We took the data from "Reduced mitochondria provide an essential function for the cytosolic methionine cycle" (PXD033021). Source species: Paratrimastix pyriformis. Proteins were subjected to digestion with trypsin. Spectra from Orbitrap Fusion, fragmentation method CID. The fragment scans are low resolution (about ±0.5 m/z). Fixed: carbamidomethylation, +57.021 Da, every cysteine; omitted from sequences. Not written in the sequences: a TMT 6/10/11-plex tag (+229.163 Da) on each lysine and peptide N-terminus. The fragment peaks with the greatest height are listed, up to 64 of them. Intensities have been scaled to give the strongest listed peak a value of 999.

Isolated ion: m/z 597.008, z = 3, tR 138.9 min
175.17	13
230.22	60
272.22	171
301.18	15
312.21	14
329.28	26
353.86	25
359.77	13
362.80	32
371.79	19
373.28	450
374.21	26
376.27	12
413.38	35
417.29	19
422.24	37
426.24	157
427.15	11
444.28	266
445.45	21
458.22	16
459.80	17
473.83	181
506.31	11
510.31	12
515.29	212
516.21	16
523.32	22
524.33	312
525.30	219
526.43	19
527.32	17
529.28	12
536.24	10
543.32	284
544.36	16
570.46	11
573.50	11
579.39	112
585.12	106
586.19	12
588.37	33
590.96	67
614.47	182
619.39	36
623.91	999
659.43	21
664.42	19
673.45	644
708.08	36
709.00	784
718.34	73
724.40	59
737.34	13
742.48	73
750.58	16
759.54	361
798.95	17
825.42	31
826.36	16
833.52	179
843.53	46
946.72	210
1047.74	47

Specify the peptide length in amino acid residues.
It contains 14 residues.

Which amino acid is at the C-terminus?
Residue: arginine (R).

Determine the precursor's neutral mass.
Neutral mass: 1788.002 Da; formula: (m/z − 1.00728) × 3.

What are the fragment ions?
ion	m/z
y2	272.22
y3	373.28
y4	444.28
y5	543.32
y6	614.47
y7	742.48
y8	843.53
y8 2+	422.24
b3	619.39
b5	833.52
b6	946.72
b6 2+	473.83
b7	1047.74
b7 2+	524.33
b8 2+	588.37
b9 2+	623.91
b10 2+	673.45
b11 2+	709.00
b12 2+	759.54
y4-H2O	426.24
y7-H2O	724.40
y7-H2O 2+	362.80
y8-H2O	825.42
y8-H2O 2+	413.38
b7-H2O 2+	515.29
b8-H2O 2+	579.39
y3 M+1	374.21
y4-H2O M+1	427.15
y4 M+1	445.45
y5 M+1	544.36
y8-H2O M+1	826.36

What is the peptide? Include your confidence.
{"FELVDITQAVATPR": "99%"}

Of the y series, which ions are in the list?
y2, y3, y4, y5, y6, y7 and y8.

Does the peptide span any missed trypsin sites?
Zero missed sites.